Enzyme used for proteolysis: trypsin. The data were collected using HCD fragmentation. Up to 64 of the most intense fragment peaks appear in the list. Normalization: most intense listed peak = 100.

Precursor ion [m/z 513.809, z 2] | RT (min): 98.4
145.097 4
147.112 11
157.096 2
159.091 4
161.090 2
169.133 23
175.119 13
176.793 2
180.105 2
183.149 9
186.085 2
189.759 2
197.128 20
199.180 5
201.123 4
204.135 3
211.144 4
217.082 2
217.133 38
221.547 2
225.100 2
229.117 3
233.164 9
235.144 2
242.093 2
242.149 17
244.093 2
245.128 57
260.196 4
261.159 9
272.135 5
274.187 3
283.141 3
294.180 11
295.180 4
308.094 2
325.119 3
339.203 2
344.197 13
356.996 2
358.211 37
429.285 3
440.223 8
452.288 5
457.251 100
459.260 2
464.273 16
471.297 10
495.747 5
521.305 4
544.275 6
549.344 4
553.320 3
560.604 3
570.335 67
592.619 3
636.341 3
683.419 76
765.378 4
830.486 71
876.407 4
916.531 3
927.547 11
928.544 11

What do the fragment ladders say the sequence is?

The precursor sits at m/z 513.809 with charge 2+, so the neutral mass is 1025.603 Da.

The y series is read from the C-terminus and starts from water plus a proton (19.018):
y1 175.119: +156.101 = R
y(n) 457.251: +282.132 = an unassigned stretch
y(n) 570.335: +113.084 = L/I
y(n) 683.419: +113.084 = L/I
y(n) 830.486: +147.067 = F
y(n) 927.547: +97.061 = P
Intact peptide (MH+) less the final y ion: 99.06 = V

b ions: N-terminus first, starting mass one proton (1.007):
b2 197.128: +196.121 = perhaps P + V (order unknown)
b3 344.197: +147.069 = F

Sequence with mass gaps: VPFLL(282.132 Da)R. Mass does not tell L from I, so L stands for either.

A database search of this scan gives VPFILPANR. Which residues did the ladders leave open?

PAN accounts for the 282.132 gap (calc. 282.133).
Its calculated mass is 1025.602 Da, and the precursor gives 1025.603.

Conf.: very strong, 99%
Peak annotations: a2 = 169.133; y1 = 175.119; LP-CO internal = 183.149; b2 = 197.128; LP internal = 211.144; PF-CO internal = 217.133; FI-CO internal = 233.164; PF internal = 245.128; FI internal = 261.159; y2-NH3 = 272.135; PAN internal = 283.141; b3 = 344.197; PFI internal = 358.211; y4-NH3 = 440.223; y4 = 457.251; y8++ = 464.273; PFIL internal = 471.297; y5 = 570.335; y6 = 683.419; y7 = 830.486; y8 = 927.547; y8 M+1 = 928.544